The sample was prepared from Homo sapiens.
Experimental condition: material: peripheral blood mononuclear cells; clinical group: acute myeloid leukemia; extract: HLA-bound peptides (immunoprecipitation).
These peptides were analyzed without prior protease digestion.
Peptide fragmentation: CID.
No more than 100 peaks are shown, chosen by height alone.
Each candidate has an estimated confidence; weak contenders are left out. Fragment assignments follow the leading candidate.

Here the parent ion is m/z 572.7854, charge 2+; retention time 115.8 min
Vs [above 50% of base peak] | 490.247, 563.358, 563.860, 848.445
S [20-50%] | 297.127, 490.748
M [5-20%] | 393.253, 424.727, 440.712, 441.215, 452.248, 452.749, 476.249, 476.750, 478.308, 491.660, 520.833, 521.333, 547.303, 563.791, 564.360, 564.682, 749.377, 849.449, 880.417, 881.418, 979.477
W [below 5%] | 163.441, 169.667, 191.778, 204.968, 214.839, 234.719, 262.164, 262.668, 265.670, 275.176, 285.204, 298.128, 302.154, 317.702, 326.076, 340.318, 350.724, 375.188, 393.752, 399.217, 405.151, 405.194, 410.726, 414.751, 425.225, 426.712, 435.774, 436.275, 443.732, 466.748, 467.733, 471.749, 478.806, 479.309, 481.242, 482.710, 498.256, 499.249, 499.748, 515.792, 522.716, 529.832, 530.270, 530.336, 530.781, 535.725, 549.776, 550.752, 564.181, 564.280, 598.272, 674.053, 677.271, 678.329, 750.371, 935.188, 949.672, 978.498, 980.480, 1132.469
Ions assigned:
b2 285.20
y2 297.13
y2 iso1 298.13
int(MAV) 302.15
b6^2+ 375.19
b7^2+ 424.73
b7^2+ iso1 425.23
b8-18^2+ 481.24
b8^2+ 490.25
b8^2+ iso1 490.75
b4-17 530.27
b4 547.30
prec-17^2+ 564.28
y5 598.27
b6 749.38
b7 848.45
b7 iso1 849.45
b8 979.48
b8 iso1 980.48
Interpretation: KRFDMAVMF - 99%
Modifications: none; Chemical formula: C52H81N13O12S2; Calculated mass: 1143.5569 Da; Precursor mass error: -0.6 ppm; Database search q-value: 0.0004; Measured neutral mass: 1143.556 Da; Order not shown by the fragments: K1-R2, F3-D4, M5-A6